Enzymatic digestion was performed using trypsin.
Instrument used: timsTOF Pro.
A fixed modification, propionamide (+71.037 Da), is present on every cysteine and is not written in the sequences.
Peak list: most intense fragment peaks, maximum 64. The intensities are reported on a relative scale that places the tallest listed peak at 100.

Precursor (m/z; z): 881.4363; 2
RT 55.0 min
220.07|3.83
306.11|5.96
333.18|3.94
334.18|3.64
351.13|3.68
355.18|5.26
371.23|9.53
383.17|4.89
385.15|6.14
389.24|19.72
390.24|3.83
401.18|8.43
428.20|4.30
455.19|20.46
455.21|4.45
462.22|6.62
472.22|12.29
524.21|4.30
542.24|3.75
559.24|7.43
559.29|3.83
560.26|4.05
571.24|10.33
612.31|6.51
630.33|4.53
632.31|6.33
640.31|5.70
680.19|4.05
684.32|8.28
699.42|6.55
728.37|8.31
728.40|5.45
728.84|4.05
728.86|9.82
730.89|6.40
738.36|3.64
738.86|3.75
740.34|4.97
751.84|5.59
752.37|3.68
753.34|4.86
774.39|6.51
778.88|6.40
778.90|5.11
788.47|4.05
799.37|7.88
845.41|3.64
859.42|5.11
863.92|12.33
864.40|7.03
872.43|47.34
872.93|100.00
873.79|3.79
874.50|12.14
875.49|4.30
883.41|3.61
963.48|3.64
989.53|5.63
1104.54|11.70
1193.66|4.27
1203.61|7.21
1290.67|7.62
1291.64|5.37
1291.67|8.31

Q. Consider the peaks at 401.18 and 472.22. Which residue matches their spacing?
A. The peaks are 71.04 apart, matching alanine (A) with residue mass 71.04.

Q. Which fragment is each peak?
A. 872.93 p-NH3++, 872.43 p-H2O++, 455.19 b5-NH3, 389.24 y3, 472.22 b5, 874.50 y7, 1104.54 y9, 371.23 y3-H2O, 401.18 b4, 1291.67 y11 iso1, 799.37 b15-H2O++, 1290.67 y11, 559.24 b6, 1203.61 y10, 640.31 b7-H2O, 989.53 y8, 751.84 b14++, 383.17 b4-H2O, 738.86 y13++ iso1, 738.36 y13++

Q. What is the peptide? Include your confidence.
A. QSANASVDDSRLEELK [0.99]

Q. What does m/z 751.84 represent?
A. Peak m/z 751.84 -> b14++: the first 14 residues (QSANASVDDSRLEE), charge 2+.

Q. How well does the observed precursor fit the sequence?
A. The theoretical m/z is 881.4343, which gives an error of +2.3 ppm.

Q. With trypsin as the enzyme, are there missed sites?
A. 1 missed: after R11.